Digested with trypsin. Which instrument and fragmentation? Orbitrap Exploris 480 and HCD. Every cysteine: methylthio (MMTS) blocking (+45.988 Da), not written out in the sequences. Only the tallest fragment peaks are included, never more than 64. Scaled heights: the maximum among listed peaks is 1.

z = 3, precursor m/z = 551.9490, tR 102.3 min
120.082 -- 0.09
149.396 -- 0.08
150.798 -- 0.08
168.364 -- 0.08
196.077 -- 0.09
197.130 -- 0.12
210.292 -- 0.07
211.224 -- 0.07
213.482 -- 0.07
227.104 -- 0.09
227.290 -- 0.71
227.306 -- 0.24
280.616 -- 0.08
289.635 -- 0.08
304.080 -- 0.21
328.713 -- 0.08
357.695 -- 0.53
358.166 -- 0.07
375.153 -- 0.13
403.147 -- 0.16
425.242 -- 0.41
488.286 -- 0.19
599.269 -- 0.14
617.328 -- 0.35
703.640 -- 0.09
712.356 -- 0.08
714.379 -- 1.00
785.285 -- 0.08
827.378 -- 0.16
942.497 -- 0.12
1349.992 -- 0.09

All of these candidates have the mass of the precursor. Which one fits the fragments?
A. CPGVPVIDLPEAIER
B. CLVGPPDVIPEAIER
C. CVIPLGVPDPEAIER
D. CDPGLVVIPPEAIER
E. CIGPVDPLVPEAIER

A fits best. Totals of matched b and y ions: 10 for A, 5 for B, 4 for C, 4 for D and 4 for E.

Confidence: 99%
Matched peaks: 197.130 -> int(VP), 227.104 -> int(PE), 304.080 -> b3, 357.695 -> y6(2+), 375.153 -> a4, 403.147 -> b4, 425.242 -> int(PVID), 488.286 -> y4, 599.269 -> b6, 617.328 -> y5, 712.356 -> b7, 714.379 -> y6, 827.378 -> b8, 942.497 -> y8